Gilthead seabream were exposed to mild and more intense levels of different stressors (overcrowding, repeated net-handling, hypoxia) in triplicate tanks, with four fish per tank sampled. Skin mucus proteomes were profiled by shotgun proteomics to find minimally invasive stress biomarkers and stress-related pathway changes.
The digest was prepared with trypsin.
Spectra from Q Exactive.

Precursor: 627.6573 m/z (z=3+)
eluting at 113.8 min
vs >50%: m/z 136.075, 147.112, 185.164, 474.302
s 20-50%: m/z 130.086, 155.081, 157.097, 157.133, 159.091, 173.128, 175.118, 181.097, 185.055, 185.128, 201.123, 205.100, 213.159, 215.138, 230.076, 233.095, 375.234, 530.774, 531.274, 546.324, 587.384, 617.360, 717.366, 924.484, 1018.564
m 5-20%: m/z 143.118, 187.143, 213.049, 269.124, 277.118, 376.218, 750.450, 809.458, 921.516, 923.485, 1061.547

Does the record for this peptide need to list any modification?
Yes, the peptide carries carbamidomethylation on C4.

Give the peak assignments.
y1 (175.118), y3 (375.234), y4 (474.302), y5 (587.384), y6 (750.450), y8 (921.516), y9 (1018.564), b2 (213.159), b3 (376.218), a2 (185.164), int. PGN (269.124), immonium Y (136.075)

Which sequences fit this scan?
VIYC[Carbamidomethyl]PTEPGNYIVSIR 99%